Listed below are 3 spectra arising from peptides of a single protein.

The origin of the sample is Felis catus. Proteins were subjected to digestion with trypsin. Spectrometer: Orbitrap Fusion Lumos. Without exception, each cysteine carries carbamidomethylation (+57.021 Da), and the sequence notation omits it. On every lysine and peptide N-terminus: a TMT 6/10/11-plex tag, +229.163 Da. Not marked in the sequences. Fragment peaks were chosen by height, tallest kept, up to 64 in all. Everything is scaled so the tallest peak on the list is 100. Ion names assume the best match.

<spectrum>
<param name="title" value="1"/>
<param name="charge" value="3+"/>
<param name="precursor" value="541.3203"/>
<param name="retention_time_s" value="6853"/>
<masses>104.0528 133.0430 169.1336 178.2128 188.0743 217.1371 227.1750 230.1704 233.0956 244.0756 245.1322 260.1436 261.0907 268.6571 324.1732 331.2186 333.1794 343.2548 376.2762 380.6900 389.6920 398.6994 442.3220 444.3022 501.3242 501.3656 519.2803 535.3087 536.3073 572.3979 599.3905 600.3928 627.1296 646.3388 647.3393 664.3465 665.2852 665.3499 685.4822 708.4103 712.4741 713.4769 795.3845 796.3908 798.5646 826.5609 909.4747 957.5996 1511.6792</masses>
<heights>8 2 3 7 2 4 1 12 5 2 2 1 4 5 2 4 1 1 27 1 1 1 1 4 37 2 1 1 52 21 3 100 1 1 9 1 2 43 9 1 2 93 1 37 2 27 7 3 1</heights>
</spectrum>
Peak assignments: 376.2762 (y1) | 536.3073 (y2) | 268.6571 (y2^2) | 665.3499 (y3) | 333.1794 (y3^2) | 796.3908 (y4) | 398.6994 (y4^2) | 909.4747 (y5) | 331.2186 (b1) | 444.3022 (b2) | 501.3242 (b3) | 600.3928 (b4) | 713.4769 (b5) | 826.5609 (b6) | 957.5996 (b7) | 519.2803 (y2-NH3) | 260.1436 (y2-NH3^2) | 647.3393 (y3-H2O) | 324.1732 (y3-H2O^2) | 389.6920 (y4-H2O^2) | 572.3979 (a4) | 685.4822 (a5) | 798.5646 (a6) | 217.1371 (int. IM-CO) | 227.1750 (int. II) | 233.0956 (int. ME-CO) | 245.1322 (int. IM) | 261.0907 (int. ME) | 104.0528 (immonium M) | 133.0430 (immonium C(cam)) | 230.1704 (cleaved tag)
Assignment: TLGVIIMECK - very high

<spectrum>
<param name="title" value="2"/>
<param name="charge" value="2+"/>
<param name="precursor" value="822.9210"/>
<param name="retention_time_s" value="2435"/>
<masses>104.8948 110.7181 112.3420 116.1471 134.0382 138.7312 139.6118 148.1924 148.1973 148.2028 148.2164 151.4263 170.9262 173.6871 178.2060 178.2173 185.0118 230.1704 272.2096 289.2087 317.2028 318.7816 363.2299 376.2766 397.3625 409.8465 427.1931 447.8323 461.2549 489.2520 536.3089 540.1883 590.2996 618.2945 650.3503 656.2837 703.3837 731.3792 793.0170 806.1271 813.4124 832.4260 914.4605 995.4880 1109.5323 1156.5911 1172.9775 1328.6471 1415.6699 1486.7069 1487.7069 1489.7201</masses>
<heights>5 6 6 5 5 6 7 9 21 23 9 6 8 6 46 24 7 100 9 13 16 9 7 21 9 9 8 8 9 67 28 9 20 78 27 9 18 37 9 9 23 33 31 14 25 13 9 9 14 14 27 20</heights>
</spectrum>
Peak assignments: 376.2766 (y1) | 536.3089 (y2) | 650.3503 (y3) | 813.4124 (y4) | 914.4605 (y5) | 1156.5911 (y7) | 1328.6471 (y9) | 317.2028 (b1) | 489.2520 (b3) | 618.2945 (b4) | 731.3792 (b5) | 832.4260 (b6) | 995.4880 (b7) | 1109.5323 (b8) | 289.2087 (a1) | 461.2549 (a3) | 590.2996 (a4) | 703.3837 (a5) | 230.1704 (cleaved tag)
Assignment: SGDEITYNCK - very high

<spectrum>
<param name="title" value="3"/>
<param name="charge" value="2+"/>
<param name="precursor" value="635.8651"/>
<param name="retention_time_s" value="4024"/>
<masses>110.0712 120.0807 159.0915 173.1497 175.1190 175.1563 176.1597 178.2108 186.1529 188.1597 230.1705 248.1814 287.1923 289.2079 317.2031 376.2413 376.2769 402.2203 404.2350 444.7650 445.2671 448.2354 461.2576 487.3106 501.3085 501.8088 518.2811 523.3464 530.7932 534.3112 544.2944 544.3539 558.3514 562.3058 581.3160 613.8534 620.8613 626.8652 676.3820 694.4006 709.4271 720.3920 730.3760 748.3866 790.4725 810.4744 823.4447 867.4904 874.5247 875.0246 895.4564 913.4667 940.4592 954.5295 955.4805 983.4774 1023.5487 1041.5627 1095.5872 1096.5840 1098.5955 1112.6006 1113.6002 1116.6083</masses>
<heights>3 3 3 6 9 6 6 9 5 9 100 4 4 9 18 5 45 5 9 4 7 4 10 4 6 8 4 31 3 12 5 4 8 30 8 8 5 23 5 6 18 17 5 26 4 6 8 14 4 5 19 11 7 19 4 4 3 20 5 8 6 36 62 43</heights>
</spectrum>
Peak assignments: 376.2769 (y1) | 523.3464 (y2) | 709.4271 (y3) | 810.4744 (y4) | 867.4904 (y5) | 954.5295 (y6) | 317.2031 (b1) | 404.2350 (b2) | 461.2576 (b3) | 562.3058 (b4) | 748.3866 (b5) | 895.4564 (b6) | 544.2944 (b4-H2O) | 730.3760 (b5-H2O) | 289.2079 (a1) | 376.2413 (a2) | 534.3112 (a4) | 720.3920 (a5) | 626.8652 (parent-H2O^2) | 120.0807 (immonium F) | 159.0915 (immonium W) | 230.1705 (cleaved tag)
Assignment: SSGTWFK - very high

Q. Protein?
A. Sushi domain-containing protein (CFH, A0ABI7ZF47).

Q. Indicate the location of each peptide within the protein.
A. TLGVIIMECK (58-67), SGDEITYNCK (286-295), SSGTWFK (521-527).

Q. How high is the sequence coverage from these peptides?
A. The covered part amounts to 27 of 1181 residues (2%).